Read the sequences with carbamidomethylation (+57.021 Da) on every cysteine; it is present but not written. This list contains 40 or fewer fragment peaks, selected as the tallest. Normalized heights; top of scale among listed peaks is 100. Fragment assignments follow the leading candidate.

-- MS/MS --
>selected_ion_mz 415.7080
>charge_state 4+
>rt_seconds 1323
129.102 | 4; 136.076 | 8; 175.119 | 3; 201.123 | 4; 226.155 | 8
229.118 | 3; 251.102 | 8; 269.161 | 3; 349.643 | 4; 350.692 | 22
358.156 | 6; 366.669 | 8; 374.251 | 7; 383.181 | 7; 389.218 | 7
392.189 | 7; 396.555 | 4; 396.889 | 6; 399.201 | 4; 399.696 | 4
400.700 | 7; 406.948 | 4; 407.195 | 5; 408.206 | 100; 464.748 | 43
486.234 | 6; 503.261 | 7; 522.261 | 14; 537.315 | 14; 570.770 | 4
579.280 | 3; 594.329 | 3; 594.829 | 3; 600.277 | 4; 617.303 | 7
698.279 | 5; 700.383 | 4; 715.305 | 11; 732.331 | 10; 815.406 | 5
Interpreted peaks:
y1 175.119
y3 374.251
y4 537.315
y4++ 269.161
y5 700.383
y5++ 350.692
y6 815.406
y6++ 408.206
y7++ 464.748
y8++ 522.261
y9++ 579.280
b2 226.155
b3 389.218
b4 503.261
b5 617.303
b6 732.331
b6++ 366.669
y6-H2O++ 399.201
y6-NH3++ 399.696
y9-NH3++ 570.770
b4-NH3 486.234
b5-NH3 600.277
b6-NH3 715.305
b6-NH3++ 358.156
int. DI-CO 201.123
int. DI 229.118
imm(Y) 136.076
Best match: KPYNNDIDYYAKR - 99%
Modified residues: none
Formula: C75H110N20O23
Calculated monoisotopic mass: 1658.8053 Da
Precursor mass error: -1.4 ppm
Intensity explained: 83%
Bond coverage: 10 of 12
Measured neutral mass: 1658.803 Da
Order not fixed by the main ion series: K1-P2, A11-K12

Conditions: Sample details: run type: standard. How were the ions fragmented? By HCD. Source: synthetic peptides.